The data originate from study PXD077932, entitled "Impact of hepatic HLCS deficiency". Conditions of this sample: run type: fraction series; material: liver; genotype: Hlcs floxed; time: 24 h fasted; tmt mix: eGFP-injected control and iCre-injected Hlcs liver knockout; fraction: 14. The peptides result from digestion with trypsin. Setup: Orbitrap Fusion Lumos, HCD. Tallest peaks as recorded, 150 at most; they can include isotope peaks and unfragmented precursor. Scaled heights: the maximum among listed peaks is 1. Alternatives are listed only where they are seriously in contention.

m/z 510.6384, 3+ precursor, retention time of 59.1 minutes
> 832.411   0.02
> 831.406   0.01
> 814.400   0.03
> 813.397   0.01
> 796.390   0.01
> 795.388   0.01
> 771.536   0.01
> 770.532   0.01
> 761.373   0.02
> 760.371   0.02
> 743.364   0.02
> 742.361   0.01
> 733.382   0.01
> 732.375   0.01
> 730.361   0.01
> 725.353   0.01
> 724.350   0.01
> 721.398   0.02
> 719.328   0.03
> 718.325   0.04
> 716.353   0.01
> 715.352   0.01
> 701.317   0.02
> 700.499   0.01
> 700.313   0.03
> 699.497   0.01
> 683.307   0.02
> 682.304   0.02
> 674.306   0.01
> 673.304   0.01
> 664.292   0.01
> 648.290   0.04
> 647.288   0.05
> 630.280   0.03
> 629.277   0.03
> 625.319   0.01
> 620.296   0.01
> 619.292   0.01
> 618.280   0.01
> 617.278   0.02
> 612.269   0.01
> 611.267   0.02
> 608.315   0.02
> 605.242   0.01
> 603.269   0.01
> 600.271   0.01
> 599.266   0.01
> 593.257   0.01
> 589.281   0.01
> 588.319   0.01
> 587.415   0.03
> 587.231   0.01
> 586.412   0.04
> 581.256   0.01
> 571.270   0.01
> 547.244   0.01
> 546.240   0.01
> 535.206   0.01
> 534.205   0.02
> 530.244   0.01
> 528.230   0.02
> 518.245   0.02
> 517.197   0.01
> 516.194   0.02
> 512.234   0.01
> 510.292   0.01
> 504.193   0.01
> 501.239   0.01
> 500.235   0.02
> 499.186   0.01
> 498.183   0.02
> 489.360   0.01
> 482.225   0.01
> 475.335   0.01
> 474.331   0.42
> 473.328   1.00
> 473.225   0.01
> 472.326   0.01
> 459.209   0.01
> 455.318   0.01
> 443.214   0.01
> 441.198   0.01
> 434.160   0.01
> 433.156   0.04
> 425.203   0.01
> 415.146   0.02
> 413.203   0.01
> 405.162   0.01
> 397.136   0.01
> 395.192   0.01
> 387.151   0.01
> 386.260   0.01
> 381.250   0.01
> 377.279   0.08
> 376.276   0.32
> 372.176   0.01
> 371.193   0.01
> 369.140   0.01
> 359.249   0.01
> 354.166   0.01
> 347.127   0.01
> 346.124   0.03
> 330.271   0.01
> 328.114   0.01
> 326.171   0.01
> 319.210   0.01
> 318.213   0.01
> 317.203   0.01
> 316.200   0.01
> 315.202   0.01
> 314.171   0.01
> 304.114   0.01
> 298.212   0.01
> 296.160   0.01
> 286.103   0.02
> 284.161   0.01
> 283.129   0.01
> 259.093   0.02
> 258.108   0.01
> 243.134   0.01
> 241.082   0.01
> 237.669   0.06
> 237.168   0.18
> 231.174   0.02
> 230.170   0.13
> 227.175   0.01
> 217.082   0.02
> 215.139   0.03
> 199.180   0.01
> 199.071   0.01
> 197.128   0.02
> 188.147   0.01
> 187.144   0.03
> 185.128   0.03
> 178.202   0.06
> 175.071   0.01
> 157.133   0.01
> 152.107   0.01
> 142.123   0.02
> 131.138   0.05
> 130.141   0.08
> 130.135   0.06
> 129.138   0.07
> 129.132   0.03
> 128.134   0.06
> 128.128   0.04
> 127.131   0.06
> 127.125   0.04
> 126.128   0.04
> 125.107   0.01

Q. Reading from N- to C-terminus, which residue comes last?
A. Lysine, written K.

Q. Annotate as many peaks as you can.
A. 126.13 reporter; 127.13 reporter; 127.13 reporter; 128.13 reporter; 128.13 reporter; 129.13 reporter; 129.14 reporter; 130.14 reporter; 130.14 reporter; 131.14 reporter; 157.13 int. IA-CO; 175.07 int. SS; 185.13 int. IA; 187.14 a2+; 188.15 a2+ iso1; 197.13 b2-H2O+; 199.07 int. SE-H2O; 199.18 int. LL-CO; 215.14 b2+; 217.08 int. SE; 227.18 int. LL; 230.17 whole tag; 231.17 whole tag iso1; 237.17 y2++; 237.67 y2++ iso1; 241.08 int. EE-H2O; 243.13 int. EI; 259.09 int. EE; 284.16 b3-H2O+; 286.10 int. SSE-H2O; 296.16 int. EIA-H2O; 298.21 int. IAL; 304.11 int. SSE; 314.17 int. EIA; 328.11 int. SEE-H2O; 346.12 int. SEE; 347.13 int. SEE iso1; 354.17 int. EEI-H2O; 359.25 y1-NH3+; 371.19 b4-H2O+; 372.18 int. EEI; 376.28 y1+; 377.28 y1+ iso1; 405.16 int. TSSE; 433.16 int. SSEE; 434.16 int. SSEE iso1; 443.21 int. EEIA; 455.32 y2-H2O+; 459.21 int. SEEI; 473.33 y2+; 474.33 y2+ iso1; 475.34 y2+ iso2; 500.24 b5-H2O+; 501.24 b5-H2O+ iso1; 518.25 b5+; 586.41 y3+; 587.42 y3+ iso1; 619.29 a6+; 620.30 a6+ iso1; 629.28 b6-H2O+; 630.28 b6-H2O+ iso1; 647.29 b6+; 648.29 b6+ iso1; 699.50 y4+; 700.50 y4+ iso1; 732.38 a7+; 733.38 a7+ iso1; 742.36 b7-H2O+; 760.37 b7+; 761.37 b7+ iso1; 770.53 y5+; 813.40 b8-H2O+; 831.41 b8+

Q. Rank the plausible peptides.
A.
  LTSSEEIALLPK[+229.1629] | 99%

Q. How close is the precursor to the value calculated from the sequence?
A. The calculated m/z comes out at 510.6378, for an error of +1.2 ppm.

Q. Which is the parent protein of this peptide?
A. 5-formyltetrahydrofolate cyclo-ligase (Mthfs, Q9D110), residues 95 to 106; number of other genes with the same peptide: 1.